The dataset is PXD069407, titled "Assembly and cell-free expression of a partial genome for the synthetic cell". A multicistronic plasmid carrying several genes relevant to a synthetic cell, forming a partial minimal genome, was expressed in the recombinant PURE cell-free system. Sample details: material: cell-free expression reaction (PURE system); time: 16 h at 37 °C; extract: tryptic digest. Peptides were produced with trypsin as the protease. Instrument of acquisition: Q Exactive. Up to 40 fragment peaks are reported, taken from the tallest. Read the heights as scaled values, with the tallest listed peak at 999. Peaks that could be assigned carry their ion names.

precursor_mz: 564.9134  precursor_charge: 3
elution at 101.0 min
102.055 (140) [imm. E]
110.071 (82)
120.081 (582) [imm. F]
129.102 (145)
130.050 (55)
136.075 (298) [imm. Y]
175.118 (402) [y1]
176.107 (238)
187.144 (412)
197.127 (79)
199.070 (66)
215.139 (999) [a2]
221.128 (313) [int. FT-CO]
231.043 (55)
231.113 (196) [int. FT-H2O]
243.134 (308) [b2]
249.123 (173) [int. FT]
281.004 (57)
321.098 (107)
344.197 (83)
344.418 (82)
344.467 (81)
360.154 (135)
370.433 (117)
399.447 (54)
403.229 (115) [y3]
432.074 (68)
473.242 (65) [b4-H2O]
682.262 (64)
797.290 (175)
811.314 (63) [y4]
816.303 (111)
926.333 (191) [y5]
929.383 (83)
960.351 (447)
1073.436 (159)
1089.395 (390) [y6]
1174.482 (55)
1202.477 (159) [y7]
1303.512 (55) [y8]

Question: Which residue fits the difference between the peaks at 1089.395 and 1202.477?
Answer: The gap amounts to 113.082; the matching residue is leucine or isoleucine (L/I) at residue mass 113.084.

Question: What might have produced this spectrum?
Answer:
1) IEFTLYDC[Glutathione]LDR - probable, 90%

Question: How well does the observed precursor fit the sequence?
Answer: m/z (calc) = 564.9130; error = +0.7 ppm.